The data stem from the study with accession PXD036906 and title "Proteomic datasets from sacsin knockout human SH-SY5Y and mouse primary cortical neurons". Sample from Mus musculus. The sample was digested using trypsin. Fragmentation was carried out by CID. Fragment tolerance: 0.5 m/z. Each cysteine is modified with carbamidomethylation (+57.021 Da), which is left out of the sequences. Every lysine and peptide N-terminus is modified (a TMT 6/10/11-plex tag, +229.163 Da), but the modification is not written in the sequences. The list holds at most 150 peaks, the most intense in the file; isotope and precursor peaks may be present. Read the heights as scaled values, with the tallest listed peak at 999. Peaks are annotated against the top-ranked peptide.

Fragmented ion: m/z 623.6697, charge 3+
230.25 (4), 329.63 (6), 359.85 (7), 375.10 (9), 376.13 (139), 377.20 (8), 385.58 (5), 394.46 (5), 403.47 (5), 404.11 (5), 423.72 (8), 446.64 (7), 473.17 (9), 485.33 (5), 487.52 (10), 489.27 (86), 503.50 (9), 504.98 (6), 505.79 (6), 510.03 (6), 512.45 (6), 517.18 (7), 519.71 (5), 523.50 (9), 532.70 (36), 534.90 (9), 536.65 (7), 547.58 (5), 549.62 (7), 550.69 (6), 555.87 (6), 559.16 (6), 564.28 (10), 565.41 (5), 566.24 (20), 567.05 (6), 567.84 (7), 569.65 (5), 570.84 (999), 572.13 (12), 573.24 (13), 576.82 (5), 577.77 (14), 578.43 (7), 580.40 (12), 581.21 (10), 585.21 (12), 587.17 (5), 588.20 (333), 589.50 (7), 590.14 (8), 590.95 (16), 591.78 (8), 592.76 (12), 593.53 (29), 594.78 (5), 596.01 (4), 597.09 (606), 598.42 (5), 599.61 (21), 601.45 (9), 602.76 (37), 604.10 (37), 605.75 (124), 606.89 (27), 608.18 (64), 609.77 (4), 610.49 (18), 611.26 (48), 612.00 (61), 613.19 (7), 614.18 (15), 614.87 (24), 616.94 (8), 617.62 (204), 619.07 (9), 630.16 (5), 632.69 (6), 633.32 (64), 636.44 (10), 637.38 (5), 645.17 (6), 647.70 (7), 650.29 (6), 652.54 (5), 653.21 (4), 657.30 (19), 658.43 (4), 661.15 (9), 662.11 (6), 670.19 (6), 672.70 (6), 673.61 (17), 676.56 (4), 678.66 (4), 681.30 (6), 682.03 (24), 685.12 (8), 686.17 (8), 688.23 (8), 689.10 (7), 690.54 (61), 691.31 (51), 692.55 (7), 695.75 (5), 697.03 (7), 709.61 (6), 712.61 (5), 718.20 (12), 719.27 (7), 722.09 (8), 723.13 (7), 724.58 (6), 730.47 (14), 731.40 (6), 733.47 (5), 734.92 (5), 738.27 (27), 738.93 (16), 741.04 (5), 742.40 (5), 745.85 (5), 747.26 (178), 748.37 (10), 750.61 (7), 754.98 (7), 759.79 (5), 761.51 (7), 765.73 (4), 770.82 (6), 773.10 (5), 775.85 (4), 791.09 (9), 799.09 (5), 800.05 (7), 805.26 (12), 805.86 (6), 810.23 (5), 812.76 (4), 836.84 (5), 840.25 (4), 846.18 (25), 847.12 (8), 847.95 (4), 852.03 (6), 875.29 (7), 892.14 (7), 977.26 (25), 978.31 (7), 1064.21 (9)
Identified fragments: 376.13 y1 +K; 604.10 y3 +DI; 846.18 b5; 977.26 b6 +M; 532.70 b7^2 +S; 633.32 b9^2 +NS; 747.26 b11^2 +DI; 738.27 b11-H2O^2; 489.27 y2 or b6^2; 617.62 precursor-H2O^3; 377.20 y1 iso1; 847.12 b5 iso1; 978.31 b6 iso1
Sequence: NNLFQMSNSDIK, probability 90%
Mods: only the fixed ones
Elemental formula: C75[13C]8H135N19[15N]2O25S
Calculated monoisotopic mass: 1867.9868 Da
Intensity explained: 20%
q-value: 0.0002
Protein: Transmembrane anterior posterior transformation protein 1 (Tapt1, Q4VBD2)
Species: Mus musculus
Observed mass: 1867.987 Da
Residues the ladder does not order: N1-Q5, N8-S9, D10-I11